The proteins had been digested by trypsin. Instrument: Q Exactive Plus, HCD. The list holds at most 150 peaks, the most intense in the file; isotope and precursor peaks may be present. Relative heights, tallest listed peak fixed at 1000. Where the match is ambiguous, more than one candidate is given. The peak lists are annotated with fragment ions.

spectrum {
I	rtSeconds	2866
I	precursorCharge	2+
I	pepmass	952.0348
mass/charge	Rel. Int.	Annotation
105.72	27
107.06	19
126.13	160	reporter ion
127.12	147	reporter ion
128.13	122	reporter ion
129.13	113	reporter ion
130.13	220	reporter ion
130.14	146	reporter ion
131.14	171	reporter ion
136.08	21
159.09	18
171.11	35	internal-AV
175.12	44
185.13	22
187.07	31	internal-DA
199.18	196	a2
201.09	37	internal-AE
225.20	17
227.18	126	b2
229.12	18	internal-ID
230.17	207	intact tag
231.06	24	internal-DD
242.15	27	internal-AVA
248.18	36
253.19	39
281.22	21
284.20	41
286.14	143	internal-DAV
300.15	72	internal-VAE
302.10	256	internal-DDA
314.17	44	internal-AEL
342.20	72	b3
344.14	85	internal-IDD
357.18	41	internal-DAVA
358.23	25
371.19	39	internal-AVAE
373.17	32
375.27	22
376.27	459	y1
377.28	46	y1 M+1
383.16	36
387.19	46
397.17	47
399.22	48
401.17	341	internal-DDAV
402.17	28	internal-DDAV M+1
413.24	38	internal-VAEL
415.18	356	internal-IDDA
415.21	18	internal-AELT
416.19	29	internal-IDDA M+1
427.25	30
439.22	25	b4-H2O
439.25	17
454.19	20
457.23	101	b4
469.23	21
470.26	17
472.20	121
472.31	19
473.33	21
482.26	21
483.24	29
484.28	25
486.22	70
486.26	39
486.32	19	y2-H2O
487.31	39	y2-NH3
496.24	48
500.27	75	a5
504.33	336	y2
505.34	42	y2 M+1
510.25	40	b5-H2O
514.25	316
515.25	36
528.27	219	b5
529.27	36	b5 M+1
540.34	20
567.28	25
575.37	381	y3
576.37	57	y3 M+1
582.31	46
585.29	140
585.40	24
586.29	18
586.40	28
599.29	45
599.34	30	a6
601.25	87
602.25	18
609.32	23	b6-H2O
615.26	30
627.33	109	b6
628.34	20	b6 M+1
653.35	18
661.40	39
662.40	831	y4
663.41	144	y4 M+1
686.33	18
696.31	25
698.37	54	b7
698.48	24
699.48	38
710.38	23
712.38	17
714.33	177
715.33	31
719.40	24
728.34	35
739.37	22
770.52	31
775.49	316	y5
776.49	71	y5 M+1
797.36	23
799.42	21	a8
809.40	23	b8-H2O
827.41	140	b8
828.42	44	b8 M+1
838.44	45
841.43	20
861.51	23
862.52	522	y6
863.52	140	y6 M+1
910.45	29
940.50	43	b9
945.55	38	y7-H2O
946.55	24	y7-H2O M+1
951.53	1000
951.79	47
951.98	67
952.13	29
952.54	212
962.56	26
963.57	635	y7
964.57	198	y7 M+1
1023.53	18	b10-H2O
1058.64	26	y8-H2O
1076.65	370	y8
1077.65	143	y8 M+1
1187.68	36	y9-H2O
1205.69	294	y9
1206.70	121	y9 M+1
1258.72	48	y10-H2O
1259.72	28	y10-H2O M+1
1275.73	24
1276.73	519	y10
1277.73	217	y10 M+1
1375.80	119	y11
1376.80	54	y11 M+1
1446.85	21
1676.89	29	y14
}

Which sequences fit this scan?
IIDDAVAELTSLSAQK(tmt)
Estimated confidence: 99%

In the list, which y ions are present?
y1, y2, y3, y4, y5, y6, y7, y8, y9, y10, y11 and y14.

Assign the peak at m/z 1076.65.
The peak at m/z 1076.65 comes from y8, that is, the last 8 residues (LTSLSAQK), charge 1+.

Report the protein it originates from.
Large ribosomal subunit protein uL5 (rplE, A0A6P1ZE47), residues 49 to 64.

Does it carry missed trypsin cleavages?
None present.